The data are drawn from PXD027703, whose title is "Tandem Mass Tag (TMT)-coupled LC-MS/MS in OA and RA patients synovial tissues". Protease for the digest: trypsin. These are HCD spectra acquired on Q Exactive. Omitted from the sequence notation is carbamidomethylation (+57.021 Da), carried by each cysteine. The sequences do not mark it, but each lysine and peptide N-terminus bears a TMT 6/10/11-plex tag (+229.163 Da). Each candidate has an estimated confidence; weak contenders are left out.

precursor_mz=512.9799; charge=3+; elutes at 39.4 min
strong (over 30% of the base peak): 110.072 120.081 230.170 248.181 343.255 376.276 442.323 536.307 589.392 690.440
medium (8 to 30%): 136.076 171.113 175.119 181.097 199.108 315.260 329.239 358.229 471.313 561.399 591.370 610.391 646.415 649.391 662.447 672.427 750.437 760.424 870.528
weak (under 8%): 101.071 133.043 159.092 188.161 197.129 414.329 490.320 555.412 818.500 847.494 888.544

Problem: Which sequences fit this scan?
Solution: IVFTPTICK
Posterior probability: 99%
Lower-ranked matches: -

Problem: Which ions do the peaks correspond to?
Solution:
376.28 y1
536.31 y2
649.39 y3
750.44 y4
847.49 y5
343.26 b1
442.32 b2
589.39 b3
690.44 b4
888.54 b6
672.43 b4-H2O
870.53 b6-H2O
315.26 a1
414.33 a2
561.40 a3
662.45 a4
171.11 TP-CO internal
181.10 TP-H2O internal
199.11 TP internal
120.08 imm F
133.04 imm C(cam)
230.17 whole tag

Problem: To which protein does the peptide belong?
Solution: Latent-transforming growth factor beta-binding protein 2 (LTBP2, Q14767), residues 353 to 361.

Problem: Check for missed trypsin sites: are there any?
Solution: None were missed.